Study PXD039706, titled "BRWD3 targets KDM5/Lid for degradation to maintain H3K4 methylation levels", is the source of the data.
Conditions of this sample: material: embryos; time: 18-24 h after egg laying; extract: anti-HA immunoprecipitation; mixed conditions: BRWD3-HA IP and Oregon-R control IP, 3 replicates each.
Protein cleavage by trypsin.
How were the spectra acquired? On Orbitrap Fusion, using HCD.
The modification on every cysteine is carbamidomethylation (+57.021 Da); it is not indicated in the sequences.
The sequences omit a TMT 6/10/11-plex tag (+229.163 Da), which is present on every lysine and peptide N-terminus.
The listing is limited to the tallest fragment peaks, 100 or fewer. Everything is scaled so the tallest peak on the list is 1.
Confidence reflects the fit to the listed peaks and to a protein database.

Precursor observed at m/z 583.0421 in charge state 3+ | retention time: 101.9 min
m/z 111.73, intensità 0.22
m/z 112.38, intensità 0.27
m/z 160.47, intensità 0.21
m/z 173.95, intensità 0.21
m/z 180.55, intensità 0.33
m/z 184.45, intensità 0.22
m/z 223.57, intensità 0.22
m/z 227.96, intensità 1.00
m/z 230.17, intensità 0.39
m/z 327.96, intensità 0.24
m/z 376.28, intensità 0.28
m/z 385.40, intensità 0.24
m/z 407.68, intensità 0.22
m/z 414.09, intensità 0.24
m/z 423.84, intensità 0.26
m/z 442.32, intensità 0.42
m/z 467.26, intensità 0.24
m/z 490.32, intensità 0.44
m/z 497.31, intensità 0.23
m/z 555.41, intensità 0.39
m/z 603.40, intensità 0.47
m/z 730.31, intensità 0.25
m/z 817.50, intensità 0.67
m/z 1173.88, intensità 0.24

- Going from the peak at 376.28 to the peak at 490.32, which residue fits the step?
  The distance between the peaks is 114.04, which fits the residue mass of asparagine (N), 114.04.

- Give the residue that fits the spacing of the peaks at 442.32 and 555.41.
  Observed 113.09, residue mass 113.08, matched to leucine or isoleucine (L/I).

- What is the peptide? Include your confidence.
  #1 IVLFDTLLLNK (90%)
#2 IVIFDTLLLNK (5%)
The sequence fits with Ile and with Leu.

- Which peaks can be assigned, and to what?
  intact tag	230.17
y1	376.28
b2	442.32
y2	490.32
b3	555.41
y3	603.40
b5	817.50

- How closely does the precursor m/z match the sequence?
  The computed m/z is 583.0426; the error is therefore -0.9 ppm.

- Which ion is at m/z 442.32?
  The ion observed at m/z 442.32 is b2. It represents the first 2 residues (IV), charge 1+.

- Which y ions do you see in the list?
  y1, y2 and y3.